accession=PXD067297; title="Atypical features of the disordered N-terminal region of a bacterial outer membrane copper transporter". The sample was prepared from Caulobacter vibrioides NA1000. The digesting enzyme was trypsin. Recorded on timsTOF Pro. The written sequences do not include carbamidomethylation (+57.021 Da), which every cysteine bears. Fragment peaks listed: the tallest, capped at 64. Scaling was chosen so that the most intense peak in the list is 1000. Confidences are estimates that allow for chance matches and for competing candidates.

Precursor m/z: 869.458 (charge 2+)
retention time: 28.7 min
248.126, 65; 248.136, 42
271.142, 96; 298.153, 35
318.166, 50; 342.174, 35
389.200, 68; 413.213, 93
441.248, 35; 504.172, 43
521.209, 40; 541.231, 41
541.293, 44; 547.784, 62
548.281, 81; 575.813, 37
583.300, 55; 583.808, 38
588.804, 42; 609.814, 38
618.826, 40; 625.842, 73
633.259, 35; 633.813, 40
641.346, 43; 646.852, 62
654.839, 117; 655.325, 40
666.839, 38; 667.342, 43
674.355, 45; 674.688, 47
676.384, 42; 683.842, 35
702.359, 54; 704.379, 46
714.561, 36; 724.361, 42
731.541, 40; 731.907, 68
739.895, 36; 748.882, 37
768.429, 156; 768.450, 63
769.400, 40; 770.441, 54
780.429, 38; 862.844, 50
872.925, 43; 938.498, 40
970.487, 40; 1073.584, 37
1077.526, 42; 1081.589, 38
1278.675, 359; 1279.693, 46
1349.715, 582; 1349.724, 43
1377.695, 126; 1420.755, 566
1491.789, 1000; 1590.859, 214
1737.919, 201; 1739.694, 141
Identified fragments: 318.166 = y3, 389.200 = y4, 970.487 = y10, 768.429 = b7, 575.813 = b11^2+, 1278.675 = b12, 1349.715 = b13, 1420.755 = b14, 1491.789 = b15, 1590.859 = b16, 702.359 = b14-NH3^2+, 1737.919 = precursor, 342.174 = int(AQAA)
Sequence: LAQGEIRPDVAQAAAVE (prob. 90%)
Modifications: none | Calculated monoisotopic mass: 1736.9057 Da | Matched intensity: 56% | Bond coverage: 7 of 16 | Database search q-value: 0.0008 | From protein: Cell division protein ZapE (zapE, A0A0H3CC45) | Residues: 13-29 | Organism: Caulobacter vibrioides | Peptide ends: one end was not made by the enzyme